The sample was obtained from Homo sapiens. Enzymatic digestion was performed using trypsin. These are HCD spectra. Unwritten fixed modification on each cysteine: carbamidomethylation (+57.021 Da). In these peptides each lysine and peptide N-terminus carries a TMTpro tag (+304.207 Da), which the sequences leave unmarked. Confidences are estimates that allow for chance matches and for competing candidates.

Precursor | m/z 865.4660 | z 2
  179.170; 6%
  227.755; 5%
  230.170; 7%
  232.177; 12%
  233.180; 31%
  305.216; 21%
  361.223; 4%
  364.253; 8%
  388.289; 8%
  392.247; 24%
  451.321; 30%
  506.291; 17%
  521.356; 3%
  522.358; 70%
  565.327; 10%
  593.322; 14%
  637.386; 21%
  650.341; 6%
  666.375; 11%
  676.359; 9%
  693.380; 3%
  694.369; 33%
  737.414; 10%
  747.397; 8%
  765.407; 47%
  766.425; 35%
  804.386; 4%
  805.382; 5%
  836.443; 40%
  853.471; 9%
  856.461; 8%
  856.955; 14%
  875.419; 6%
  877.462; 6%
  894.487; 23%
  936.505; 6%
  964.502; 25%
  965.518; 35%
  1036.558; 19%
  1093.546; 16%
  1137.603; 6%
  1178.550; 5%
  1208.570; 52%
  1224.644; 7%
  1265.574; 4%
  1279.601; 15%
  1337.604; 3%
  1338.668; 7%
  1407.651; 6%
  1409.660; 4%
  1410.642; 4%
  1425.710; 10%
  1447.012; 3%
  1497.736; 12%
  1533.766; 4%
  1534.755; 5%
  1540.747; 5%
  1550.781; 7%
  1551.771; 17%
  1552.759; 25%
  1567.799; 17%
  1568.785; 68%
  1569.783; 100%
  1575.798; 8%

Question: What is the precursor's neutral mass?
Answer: The expression (m/z − 1.00728) × 2 evaluates to 1728.917 Da.

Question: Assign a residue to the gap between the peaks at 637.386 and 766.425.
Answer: The interval measures 129.039 and matches glutamate (E), residue mass 129.043.

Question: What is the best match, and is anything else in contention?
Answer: SNSTAAQEDAK
Confidence: 99%

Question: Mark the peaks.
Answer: 305.22 is intact tag, 364.25 is a1, 392.25 is b1, 451.32 is y1, 506.29 is b2, 522.36 is y2, 565.33 is a3, 593.32 is b3, 637.39 is y3, 666.38 is a4, 676.36 is b4-H2O, 694.37 is b4, 737.41 is a5, 747.40 is b5-H2O, 765.41 is b5, 766.43 is y4, 836.44 is b6, 856.46 is precursor-H2O^2+, 856.96 is precursor-NH3^2+, 877.46 is y5-NH3, 894.49 is y5, 936.51 is a7, 964.50 is b7, 965.52 is y6, 1036.56 is y7, 1093.55 is b8, 1137.60 is y8, 1208.57 is b9, 1224.64 is y9, 1279.60 is b10, 1338.67 is y10

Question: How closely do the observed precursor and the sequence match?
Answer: Calculation gives m/z 865.4642, hence an error of +2.0 ppm.

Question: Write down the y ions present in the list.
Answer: y1, y2, y3, y4, y5, y6, y7, y8, y9 and y10.